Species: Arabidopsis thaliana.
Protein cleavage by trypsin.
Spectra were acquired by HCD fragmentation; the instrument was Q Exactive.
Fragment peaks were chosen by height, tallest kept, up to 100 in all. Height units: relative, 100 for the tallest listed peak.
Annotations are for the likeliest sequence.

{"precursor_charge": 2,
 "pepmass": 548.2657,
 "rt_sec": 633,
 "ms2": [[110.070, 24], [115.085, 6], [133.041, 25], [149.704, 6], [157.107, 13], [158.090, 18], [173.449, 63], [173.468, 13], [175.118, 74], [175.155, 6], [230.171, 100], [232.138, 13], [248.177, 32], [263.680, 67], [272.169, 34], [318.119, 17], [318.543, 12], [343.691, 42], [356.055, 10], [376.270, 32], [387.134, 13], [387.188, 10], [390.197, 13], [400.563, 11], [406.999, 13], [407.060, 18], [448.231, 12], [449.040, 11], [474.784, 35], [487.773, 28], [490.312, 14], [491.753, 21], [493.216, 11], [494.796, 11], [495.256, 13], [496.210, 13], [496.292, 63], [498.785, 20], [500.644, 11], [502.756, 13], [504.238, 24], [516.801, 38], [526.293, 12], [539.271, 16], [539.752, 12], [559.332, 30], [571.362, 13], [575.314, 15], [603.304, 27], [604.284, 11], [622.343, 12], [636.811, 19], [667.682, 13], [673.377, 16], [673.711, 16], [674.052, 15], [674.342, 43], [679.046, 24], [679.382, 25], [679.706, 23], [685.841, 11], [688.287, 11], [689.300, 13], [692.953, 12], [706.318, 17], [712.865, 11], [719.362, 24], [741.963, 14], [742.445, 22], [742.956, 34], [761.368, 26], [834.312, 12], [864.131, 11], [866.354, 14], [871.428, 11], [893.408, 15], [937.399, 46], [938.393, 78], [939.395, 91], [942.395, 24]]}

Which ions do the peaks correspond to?
175.118 = y1 +R; 493.216 = y4 +ASC[Carbamidomethyl]; 706.318 = y6 +NV; 390.197 = b1 +[TMT6plex]-C[Carbamidomethyl]; 504.238 = b2 +N; 603.304 = b3 +V; 674.342 = b4 +A; 761.368 = b5 +S; 157.107 = y1-H2O; 158.090 = y1-NH3; 318.119 = y2-NH3; 689.300 = y6-NH3; 575.314 = a3; 539.752 = precursor-NH3^2+; 133.041 = C(cam) immonium

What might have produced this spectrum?
[TMT6plex]-C[Carbamidomethyl]NVASC[Carbamidomethyl]R, strong